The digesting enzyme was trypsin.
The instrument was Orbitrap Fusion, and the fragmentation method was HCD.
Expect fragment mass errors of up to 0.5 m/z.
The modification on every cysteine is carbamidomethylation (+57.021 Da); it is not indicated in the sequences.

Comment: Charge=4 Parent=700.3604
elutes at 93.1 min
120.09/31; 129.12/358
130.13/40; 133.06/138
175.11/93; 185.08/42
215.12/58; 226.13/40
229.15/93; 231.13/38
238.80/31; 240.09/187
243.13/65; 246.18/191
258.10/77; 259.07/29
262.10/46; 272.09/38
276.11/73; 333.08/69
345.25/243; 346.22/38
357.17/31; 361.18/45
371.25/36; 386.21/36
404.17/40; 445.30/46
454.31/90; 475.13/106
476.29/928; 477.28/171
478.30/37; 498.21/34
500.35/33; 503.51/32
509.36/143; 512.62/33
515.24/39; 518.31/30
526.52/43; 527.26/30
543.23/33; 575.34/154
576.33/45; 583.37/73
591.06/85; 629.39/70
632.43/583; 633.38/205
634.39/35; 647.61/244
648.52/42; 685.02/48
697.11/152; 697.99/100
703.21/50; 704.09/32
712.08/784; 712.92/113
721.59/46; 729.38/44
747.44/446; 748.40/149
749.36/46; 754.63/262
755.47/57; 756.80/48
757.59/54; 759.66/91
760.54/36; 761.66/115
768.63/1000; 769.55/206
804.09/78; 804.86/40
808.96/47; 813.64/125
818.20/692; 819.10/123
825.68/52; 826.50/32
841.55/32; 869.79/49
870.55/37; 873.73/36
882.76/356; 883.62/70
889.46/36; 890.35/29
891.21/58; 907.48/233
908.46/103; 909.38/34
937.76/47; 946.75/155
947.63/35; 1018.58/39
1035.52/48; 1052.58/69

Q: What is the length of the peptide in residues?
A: Number of residues: 24.

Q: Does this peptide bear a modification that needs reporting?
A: No modifications to list.

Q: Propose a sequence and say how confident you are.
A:
  IEKPQAIDRLEEIVEQCDGVMVAR	0.99

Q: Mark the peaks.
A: 175.11 = y1; 215.12 = a2; 229.15 = y2-NH3; 243.13 = b2; 246.18 = y2; 345.25 = y3; 371.25 = b3; 454.31 = y8²⁺; 475.13 = b12³⁺; 476.29 = y4; 477.28 = y4+i; 575.34 = y5; 576.33 = y5+i; 632.43 = y6; 633.38 = y6+i; 647.61 = b11²⁺; 712.08 = b12²⁺; 747.44 = y7; 748.40 = y7+i; 759.66 = b13-H2O²⁺; 768.63 = b13²⁺; 818.20 = b14²⁺ or y14²⁺; 882.76 = b15²⁺; 889.46 = y8-H2O; 907.48 = y8; 908.46 = y8+i; 946.75 = b16²⁺; 1035.52 = y9

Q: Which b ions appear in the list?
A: b2, b3, b11, b12, b13, b15 and b16.

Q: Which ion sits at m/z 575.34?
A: Assignment for m/z 575.34: y5, i.e. the last 5 residues (VMVAR), charge 1+.